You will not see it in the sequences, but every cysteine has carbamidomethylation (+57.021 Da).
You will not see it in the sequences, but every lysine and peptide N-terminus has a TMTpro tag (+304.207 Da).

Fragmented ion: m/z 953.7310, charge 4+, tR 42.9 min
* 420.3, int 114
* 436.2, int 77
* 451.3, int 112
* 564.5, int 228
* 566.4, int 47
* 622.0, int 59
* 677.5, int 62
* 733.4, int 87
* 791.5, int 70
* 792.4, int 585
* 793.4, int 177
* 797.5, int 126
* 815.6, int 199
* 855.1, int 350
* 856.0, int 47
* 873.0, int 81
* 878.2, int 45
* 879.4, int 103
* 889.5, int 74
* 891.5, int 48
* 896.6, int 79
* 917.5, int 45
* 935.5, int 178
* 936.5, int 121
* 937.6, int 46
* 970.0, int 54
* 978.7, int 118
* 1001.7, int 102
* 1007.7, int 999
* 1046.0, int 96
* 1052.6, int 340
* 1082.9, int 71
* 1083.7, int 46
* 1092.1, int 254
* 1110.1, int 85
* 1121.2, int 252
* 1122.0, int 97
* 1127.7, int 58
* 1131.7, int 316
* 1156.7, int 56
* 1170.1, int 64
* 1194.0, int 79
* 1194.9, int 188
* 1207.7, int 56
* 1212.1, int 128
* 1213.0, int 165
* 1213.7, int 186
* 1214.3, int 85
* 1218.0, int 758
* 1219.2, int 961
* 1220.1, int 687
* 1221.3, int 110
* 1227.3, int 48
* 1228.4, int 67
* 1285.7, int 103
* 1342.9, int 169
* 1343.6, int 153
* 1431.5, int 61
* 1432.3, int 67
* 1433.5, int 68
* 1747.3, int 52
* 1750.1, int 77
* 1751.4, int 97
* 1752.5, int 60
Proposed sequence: N(deam)GSLDSPGKQDTEEDEEEDEKDK (confidence 95%)
Modified residues: deamidation on N1
Elemental formula: C134[13C]28H259N31[15N]8O64
Precursor mass error: +0.9 ppm
Share of listed intensity explained: 51%
Cleavages seen: 15 of 22
Residues the ladder does not order: G2-L4, P7-K9, T12-E13, E20-K21
Peaks accounted for:
y_1+: 451.3
y_2+: 566.4
y_4+: 1127.7
y_5++: 622.0
y_8++: 815.6
y_9++: 873.0
y_12++: 1052.6
y_13++: 1110.1
y_17+++: 978.7
y_18+++: 1007.7
y_19+++: 1046.0
y_22+++: 1131.7
b_1+: 420.3
b_4+: 677.5
b_5+: 792.4
b_6+: 879.4
b_9++: 733.4
b_10++: 797.5
b_11++: 855.1
b_13++: 970.0
b_15++: 1092.1
b_16++: 1156.7
b_18++: 1285.7
b_19++: 1342.9
b_22+++: 1121.2
b_12-H2O++: 896.6
b_17-H2O++: 1212.1
b_3+ or y_4++: 564.5
b_5+ isotope: 793.4

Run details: The specimen is from Homo sapiens. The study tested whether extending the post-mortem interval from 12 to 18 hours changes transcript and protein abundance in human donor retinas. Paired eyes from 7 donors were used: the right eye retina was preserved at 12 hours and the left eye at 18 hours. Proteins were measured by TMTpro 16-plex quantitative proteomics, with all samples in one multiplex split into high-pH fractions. Experimental condition: material: retina (macular punch inferior to fovea); mixed in multiplex: post-mortem interval 12 h and 18 h, 7 donors; fraction: high pH fraction 21% acetonitrile. The digesting enzyme was trypsin. Mass spectrometer: Orbitrap Eclipse. Fragmentation method: CID. Fragment masses are of low resolution, good to about 0.5 m/z.